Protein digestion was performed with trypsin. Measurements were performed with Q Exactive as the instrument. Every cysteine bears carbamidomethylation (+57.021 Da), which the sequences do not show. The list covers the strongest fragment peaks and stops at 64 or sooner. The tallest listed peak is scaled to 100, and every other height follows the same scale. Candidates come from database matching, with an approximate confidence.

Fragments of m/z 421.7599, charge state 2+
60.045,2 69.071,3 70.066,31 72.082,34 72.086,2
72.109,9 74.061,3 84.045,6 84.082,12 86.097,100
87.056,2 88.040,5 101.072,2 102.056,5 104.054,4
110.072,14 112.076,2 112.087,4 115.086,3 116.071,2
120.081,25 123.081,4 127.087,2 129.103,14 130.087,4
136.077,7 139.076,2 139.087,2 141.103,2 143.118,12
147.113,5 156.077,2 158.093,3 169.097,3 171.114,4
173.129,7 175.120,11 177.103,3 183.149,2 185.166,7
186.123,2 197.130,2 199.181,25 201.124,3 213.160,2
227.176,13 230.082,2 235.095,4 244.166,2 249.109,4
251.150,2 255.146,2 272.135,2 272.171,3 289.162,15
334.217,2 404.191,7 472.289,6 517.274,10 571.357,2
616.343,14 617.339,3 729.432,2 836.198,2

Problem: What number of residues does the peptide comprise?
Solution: Residues: 8.

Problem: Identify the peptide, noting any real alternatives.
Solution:
#1 ILVLDGGR [high]

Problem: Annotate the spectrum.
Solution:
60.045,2[?] 69.071,3[?] 70.066,31[?] 72.082,34[imm. V] 72.086,2[?]
72.109,9[?] 74.061,3[?] 84.045,6[?] 84.082,12[?] 86.097,100[imm. L/I]
87.056,2[?] 88.040,5[imm. D] 101.072,2[?] 102.056,5[?] 104.054,4[?]
110.072,14[?] 112.076,2[?] 112.087,4[imm. R-NH3] 115.086,3[?] 116.071,2[?]
120.081,25[?] 123.081,4[?] 127.087,2[?] 129.103,14[?] 130.087,4[?]
136.077,7[?] 139.076,2[?] 139.087,2[?] 141.103,2[?] 143.118,12[?]
147.113,5[?] 156.077,2[?] 158.093,3[y1-NH3] 169.097,3[?] 171.114,4[?]
173.129,7[?] 175.120,11[y1] 177.103,3[?] 183.149,2[?] 185.166,7[int LV-CO]
186.123,2[?] 197.130,2[?] 199.181,25[a2] 201.124,3[?] 213.160,2[int LV]
227.176,13[b2] 230.082,2[?] 235.095,4[?] 244.166,2[?] 249.109,4[?]
251.150,2[?] 255.146,2[?] 272.135,2[y3-NH3] 272.171,3[?] 289.162,15[y3]
334.217,2[?] 404.191,7[y4] 472.289,6[?] 517.274,10[y5] 571.357,2[?]
616.343,14[y6] 617.339,3[?] 729.432,2[y7] 836.198,2[?]

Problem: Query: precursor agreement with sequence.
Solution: The m/z should be 421.7584 in theory, so the error is +3.7 ppm.

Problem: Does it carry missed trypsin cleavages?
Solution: The peptide contains none.

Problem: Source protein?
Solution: Multidrug resistance ABC transporter ATP-binding and permease (NITMOv2_2407, A0A0K2GDZ0), residues 540 to 547.